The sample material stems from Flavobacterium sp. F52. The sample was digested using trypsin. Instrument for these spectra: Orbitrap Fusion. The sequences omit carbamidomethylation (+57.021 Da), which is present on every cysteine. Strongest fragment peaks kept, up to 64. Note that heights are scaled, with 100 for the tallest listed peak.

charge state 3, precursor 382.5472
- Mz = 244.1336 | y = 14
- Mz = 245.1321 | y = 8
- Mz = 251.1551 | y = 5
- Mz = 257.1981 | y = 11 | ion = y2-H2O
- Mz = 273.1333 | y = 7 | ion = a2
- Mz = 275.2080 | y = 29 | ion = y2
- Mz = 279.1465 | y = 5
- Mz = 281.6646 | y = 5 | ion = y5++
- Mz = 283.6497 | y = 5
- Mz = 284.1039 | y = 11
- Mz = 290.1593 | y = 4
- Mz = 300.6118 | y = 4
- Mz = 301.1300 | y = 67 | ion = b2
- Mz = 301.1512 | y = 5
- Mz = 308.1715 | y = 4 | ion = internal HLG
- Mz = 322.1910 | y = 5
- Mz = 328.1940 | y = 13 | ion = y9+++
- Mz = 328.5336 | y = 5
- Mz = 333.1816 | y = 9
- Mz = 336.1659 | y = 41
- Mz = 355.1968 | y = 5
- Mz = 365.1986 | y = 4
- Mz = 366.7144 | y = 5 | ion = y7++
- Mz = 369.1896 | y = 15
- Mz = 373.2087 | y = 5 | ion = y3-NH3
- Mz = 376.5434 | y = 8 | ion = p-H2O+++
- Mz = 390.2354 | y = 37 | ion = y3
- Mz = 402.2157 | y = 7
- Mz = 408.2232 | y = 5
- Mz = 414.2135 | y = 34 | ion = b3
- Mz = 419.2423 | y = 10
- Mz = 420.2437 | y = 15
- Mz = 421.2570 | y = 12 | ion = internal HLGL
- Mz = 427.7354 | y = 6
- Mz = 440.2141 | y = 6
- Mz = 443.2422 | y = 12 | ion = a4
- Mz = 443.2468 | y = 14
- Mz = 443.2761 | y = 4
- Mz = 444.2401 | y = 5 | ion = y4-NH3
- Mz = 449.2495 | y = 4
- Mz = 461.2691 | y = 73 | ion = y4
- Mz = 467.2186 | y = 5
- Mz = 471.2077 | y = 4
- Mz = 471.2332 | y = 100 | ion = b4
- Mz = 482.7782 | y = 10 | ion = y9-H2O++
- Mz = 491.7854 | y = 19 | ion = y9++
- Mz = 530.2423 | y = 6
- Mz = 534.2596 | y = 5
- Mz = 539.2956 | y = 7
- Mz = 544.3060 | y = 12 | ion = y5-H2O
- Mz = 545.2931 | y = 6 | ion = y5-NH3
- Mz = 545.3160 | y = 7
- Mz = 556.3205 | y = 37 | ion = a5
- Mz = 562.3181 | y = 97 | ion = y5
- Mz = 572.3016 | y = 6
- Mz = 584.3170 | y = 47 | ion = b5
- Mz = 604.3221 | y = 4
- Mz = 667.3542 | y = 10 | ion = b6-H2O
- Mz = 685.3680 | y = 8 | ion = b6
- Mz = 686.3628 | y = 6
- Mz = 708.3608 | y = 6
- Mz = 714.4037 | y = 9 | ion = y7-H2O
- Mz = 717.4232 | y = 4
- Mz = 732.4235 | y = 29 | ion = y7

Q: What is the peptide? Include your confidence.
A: YHLGLTADKK
Probability correct: 99%
Could also be: nothing close